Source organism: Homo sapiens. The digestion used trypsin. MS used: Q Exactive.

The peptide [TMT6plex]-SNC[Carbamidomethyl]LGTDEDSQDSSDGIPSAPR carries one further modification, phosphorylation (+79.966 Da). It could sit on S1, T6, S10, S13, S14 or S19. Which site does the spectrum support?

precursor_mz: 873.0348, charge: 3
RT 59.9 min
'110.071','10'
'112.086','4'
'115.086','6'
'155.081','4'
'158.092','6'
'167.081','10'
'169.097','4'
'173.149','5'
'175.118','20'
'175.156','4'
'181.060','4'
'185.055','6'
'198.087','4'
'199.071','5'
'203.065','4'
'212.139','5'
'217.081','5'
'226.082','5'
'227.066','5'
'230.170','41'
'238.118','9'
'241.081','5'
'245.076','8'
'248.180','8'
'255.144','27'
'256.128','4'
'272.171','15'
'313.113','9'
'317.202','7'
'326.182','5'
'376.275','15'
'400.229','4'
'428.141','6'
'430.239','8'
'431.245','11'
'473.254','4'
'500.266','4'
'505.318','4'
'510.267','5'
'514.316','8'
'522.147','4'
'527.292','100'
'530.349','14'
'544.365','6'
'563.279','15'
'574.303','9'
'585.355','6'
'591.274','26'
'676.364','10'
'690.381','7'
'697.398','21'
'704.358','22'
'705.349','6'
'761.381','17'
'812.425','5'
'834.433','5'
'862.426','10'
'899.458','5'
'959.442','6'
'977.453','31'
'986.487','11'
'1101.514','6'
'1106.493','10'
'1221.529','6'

A modification at S10 accounts for y10 at 986.487 and y11 at 1101.514, whereas one at S13 does not. The observation of b6 at 862.426, b7 at 977.453 and b8 at 1106.493 is consistent with S10 and inconsistent with T6. The ions y9 at 899.458, y10 at 986.487 and y11 at 1101.514 fit S10 and not S14. The site of modification is S10; the peptide is [TMT6plex]-SNC[Carbamidomethyl]LGTDEDS[Phospho]QDSSDGIPSAPR.

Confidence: firm, 99%
Fragment annotation: immonium R-NH3 = 112.086; y1-NH3 = 158.092; internal AP = 169.097; y1 = 175.118; internal DS-H2O = 185.055; internal TD-H2O = 199.071; internal DS = 203.065; internal TD = 217.081; internal DE-H2O = 227.066; intact tag = 230.170; internal PSA-H2O = 238.118; internal DE = 245.076; y2-NH3 = 255.144; internal PSA = 256.128; y2 = 272.171; b1 = 317.202; y3-NH3 = 326.182; y4 = 430.239; b2 = 431.245; y5-NH3 = 510.267; y5 = 527.292; a3 = 563.279; b3 = 591.274; a4 = 676.364; y7 = 697.398; b4 = 704.358; b5 = 761.381; y8 = 812.425; a6 = 834.433; b6 = 862.426; y9 = 899.458; b7-H2O = 959.442; b7 = 977.453; y10 = 986.487; y11 = 1101.514; b8 = 1106.493; b9 = 1221.529